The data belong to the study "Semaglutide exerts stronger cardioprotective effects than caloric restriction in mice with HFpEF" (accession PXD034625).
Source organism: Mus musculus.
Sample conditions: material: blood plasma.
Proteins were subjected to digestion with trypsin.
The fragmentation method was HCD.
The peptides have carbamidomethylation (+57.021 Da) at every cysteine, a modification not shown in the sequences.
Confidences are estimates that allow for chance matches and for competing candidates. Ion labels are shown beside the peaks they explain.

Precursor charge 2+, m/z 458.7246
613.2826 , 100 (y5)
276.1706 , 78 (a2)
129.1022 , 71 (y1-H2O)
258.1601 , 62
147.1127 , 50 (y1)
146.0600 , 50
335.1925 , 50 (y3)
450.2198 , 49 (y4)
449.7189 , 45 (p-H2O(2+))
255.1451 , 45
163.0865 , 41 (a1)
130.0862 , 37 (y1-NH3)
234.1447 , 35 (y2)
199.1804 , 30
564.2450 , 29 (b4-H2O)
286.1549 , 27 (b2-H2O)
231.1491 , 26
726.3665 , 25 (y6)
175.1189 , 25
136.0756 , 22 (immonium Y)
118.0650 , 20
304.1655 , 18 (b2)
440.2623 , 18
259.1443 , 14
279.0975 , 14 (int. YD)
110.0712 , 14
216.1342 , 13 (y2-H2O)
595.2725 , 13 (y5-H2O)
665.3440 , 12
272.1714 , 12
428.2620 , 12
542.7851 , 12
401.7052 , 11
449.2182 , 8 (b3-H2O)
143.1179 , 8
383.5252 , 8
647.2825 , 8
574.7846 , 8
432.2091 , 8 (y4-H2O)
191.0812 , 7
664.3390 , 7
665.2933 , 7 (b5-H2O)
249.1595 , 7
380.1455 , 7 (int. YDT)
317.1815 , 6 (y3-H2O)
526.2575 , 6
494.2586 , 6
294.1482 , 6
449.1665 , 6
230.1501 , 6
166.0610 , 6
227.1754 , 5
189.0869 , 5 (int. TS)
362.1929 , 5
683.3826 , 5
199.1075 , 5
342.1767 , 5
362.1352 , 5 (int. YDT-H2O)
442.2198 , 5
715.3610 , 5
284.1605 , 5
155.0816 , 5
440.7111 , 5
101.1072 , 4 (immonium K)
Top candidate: W(kyn)IYDTSK (90%)
Modifications: oxidation to kynurenine on W1
Precursor mass error: +0.9 ppm
Bonds covered: 6 of 6
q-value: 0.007